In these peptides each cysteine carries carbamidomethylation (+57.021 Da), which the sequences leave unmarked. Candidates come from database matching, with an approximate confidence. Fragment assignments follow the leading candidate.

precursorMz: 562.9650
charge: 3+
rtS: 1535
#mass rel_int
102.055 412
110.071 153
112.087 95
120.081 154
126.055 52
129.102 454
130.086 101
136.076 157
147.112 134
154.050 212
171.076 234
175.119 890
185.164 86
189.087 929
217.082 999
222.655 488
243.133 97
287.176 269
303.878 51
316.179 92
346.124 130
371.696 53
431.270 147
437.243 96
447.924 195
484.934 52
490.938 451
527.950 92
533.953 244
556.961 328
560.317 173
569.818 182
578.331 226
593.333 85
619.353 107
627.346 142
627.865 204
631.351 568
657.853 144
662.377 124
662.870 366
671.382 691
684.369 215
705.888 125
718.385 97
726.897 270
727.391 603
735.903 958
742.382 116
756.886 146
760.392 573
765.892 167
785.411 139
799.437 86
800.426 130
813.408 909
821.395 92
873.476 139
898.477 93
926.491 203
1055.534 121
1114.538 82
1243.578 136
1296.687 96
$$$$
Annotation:
ion	m/z
b2	217.082
y12²⁺	735.903
a2	189.087
y1	175.119
y11²⁺	671.382
y12-NH3²⁺	727.391
y3²⁺	222.655
y12³⁺	490.938
immonium E	102.055
y11-NH3²⁺	662.870
precursor-H2O³⁺	556.961
y12-H2O²⁺	726.897
y4²⁺	287.176
y13³⁺	533.953
y9²⁺	578.331
y10²⁺	627.865
y11³⁺	447.924
y9-NH3²⁺	569.818
b13²⁺	756.886
b11	1243.578
b3	346.124
y13²⁺	800.426
y11-H2O²⁺	662.377
y10-NH3²⁺	619.353
internal EI	243.133
immonium R-NH3	112.087
y6	799.437
b10	1114.538
Candidate: SEESVSRLPEEIRR
Chance of being right: 99%
Modified residues: none | Monoisotopic mass: 1685.8697 Da | Error: +2.1 ppm | Intensity explained: 60% | Bond coverage: 9 of 13 | Source protein: Cytoskeleton-associated protein 4 (CKAP4, Q07065) | Species: Homo sapiens | Order taken from the database: S6-L8, P9-E10, I12-R13

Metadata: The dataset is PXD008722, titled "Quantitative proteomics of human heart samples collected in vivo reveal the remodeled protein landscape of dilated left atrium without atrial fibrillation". This sample is of Homo sapiens origin. Digestion: trypsin. Instrument = Q Exactive; fragmentation = HCD.